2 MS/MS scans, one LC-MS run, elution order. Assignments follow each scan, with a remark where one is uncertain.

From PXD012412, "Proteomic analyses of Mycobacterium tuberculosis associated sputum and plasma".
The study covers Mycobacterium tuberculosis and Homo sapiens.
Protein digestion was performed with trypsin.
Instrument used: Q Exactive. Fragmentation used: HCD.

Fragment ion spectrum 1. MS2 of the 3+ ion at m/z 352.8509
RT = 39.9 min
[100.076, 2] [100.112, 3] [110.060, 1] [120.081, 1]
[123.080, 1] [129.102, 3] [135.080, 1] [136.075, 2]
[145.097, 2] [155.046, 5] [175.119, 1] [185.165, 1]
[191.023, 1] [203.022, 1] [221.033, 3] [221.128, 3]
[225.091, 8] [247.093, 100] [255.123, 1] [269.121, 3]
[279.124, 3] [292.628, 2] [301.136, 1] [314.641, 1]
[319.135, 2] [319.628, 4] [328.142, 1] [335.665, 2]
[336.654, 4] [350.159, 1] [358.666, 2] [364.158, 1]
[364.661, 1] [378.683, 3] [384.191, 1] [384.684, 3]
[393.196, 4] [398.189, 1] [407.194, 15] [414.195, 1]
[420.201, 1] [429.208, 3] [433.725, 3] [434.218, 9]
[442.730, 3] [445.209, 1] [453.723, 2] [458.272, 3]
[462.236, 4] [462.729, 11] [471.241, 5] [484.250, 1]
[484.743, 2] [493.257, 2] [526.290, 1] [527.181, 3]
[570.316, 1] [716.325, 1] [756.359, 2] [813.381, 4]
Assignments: nothing assigned
Peptide call: no reliable match

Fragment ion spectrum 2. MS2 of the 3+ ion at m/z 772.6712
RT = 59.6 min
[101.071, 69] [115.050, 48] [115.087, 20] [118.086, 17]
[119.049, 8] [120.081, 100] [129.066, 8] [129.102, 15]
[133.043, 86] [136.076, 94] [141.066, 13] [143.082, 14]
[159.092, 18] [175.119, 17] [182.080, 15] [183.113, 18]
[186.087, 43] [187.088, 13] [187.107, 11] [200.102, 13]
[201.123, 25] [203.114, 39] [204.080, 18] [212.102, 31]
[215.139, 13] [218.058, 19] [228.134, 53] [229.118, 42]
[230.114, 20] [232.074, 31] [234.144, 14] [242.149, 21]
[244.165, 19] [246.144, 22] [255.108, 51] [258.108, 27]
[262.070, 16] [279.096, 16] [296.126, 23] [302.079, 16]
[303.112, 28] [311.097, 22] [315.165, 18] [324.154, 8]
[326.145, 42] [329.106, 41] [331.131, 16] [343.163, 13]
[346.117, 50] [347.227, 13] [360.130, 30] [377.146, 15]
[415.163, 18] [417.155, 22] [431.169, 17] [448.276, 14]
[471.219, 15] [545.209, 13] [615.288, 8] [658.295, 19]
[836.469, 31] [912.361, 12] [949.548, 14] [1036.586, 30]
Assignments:
- y(1) +V, 118.086
- y(2) +Q, 246.144
- b(1) +[Carbamyl]-A, 115.050
- b(2) +A, 186.087
- b(3) +C[Carbamidomethyl], 346.117
- b(4) +A, 417.155
- b(5) +Q, 545.209
- b(6) +L, 658.295
- y(2)-H2O, 228.134
- y(2)-NH3, 229.118
- int(AC[Carbamidomethyl]A), 303.112
- int(LND), 343.163
- int(C[Carbamidomethyl]AQ), 360.130
- int(NDF), 377.146
- int(AC[Carbamidomethyl]AQ), 431.169
- int(QLND), 471.219
- imm(Q), 101.071
- imm(F), 120.081
- imm(C(cam)), 133.043
- imm(Y), 136.076
Peptide call: [Carbamyl]-AAC[Carbamidomethyl]AQLNDFLQEYGTQGC[Carbamidomethyl]QV
Est. probability: 40%
Not ruled out: something else (60%)